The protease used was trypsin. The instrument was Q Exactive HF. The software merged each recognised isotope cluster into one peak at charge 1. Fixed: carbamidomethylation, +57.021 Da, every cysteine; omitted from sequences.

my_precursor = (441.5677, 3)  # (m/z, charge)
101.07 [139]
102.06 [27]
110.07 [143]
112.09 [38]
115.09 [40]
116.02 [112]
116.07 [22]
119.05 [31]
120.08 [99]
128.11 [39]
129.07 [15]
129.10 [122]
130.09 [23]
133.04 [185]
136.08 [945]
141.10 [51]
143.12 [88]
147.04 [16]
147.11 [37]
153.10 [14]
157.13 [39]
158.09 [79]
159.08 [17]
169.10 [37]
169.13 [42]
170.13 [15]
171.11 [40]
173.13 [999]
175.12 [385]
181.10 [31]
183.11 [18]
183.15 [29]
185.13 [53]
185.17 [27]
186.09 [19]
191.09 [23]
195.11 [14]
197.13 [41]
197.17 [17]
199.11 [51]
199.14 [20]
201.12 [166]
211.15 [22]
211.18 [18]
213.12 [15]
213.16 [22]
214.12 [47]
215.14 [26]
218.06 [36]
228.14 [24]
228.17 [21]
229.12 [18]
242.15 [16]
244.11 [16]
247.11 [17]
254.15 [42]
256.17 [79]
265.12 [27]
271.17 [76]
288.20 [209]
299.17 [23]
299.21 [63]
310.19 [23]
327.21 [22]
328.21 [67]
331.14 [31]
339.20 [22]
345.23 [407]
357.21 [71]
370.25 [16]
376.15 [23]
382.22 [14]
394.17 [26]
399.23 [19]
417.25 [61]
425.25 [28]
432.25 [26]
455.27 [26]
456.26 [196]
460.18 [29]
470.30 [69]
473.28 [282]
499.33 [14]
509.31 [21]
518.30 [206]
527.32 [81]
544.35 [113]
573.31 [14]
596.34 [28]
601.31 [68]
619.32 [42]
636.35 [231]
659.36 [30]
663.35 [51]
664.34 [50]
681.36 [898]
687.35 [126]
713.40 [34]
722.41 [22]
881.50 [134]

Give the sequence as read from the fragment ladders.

Charge 3+ and m/z 441.5677 put the neutral mass of the precursor at 1321.681 Da.

For the y series, read from the C-terminus and start from water plus a proton (19.018):
y1 175.12: +156.10 = R
y2 288.20: +113.08 = L/I
y3 345.23: +57.03 = G
y4 473.28: +128.05 = Q
y5 636.35: +163.07 = Y
MH+ exceeds the last y ion by 686.34, corresponding to an unassigned stretch

b ladder, read from the N-terminal end, beginning with a proton (1.007):
b2 228.17: +227.16 = possibly K + V
b3 357.21: +129.04 = E
b4 470.30: +113.09 = L/I
b5 527.32: +57.02 = G
b6 687.35: +160.03 = C(+57.02)

These steps get as far as <gap 227.16>ELGCYQGLR, leaving the gaps open. L stands for leucine or isoleucine, which have the same mass.

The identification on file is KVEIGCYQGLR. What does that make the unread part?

KV weighs 227.163, for the gap of 227.16.
Total: 1321.681 Da calculated, 1321.681 Da from the precursor.

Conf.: confident, 99%
Peaks accounted for: y1+ at 175.12; y2+ at 288.20; y3+ at 345.23; y4+ at 473.28; y5+ at 636.35; b2+ at 228.17; b3+ at 357.21; b4+ at 470.30; b5+ at 527.32; b6+ at 687.35; y1-NH3+ at 158.09; y2-NH3+ at 271.17; y4-H2O+ at 455.27; y4-NH3+ at 456.26; y5-NH3+ at 619.32; b2-NH3+ at 211.15; b3-H2O+ at 339.20; b5-H2O+ at 509.31; a5+ at 499.33; a6+ at 659.36; QGL internal at 299.17; IGC internal at 331.14; VEIG internal at 399.23; EIGC internal at 460.18; imm. Q at 101.07; imm. E at 102.06; imm. R-NH3 at 112.09; imm. C(cam) at 133.04; imm. Y at 136.08